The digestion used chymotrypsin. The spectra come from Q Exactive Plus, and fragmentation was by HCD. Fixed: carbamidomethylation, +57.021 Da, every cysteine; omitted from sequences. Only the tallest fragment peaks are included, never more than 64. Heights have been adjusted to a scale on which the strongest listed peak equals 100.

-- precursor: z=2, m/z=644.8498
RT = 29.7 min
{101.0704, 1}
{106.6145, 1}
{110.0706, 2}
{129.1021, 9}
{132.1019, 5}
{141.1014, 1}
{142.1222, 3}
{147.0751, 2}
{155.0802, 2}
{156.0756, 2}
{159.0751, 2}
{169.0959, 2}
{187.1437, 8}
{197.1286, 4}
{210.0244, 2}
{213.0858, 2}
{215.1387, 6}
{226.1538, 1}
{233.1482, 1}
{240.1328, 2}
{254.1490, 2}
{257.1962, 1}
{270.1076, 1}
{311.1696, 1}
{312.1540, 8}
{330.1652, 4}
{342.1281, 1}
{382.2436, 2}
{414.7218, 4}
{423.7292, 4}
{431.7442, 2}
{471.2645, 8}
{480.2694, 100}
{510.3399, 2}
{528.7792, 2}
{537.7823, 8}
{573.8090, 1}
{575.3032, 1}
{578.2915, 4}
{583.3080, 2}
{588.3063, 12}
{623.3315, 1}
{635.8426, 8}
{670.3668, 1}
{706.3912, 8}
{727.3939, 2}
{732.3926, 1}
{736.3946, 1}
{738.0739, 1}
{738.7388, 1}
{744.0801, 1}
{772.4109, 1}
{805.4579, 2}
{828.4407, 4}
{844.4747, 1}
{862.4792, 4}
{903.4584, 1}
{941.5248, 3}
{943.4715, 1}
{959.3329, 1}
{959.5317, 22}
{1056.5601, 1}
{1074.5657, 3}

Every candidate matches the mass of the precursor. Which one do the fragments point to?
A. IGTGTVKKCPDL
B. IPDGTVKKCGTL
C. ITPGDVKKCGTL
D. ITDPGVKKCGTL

Option D. Count the b and y ions that match: 2 for A, 9 for B, 12 for C and 16 for D.

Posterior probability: 99%
Peak identities:
m/z 132.1019: y1
m/z 155.0802: internal-PG
m/z 159.0751: internal-GT
m/z 187.1437: a2
m/z 197.1286: b2-H2O
m/z 213.0858: internal-DP
m/z 215.1387: b2
m/z 233.1482: y2
m/z 254.1490: internal-PGV
m/z 257.1962: internal-KK
m/z 270.1076: internal-DPG
m/z 312.1540: b3-H2O
m/z 330.1652: b3
m/z 382.2436: internal-PGVK
m/z 431.7442: y8²⁺
m/z 471.2645: y9-H2O²⁺
m/z 480.2694: y9²⁺
m/z 510.3399: internal-PGVKK
m/z 528.7792: b10²⁺
m/z 537.7823: y10²⁺
m/z 578.2915: y5
m/z 583.3080: b6
m/z 588.3063: y11²⁺
m/z 635.8426: precursor-H2O²⁺
m/z 670.3668: internal-PGVKKC
m/z 706.3912: y6
m/z 805.4579: y7
m/z 844.4747: y8-H2O
m/z 862.4792: y8
m/z 941.5248: y9-H2O
m/z 959.5317: y9
m/z 1074.5657: y10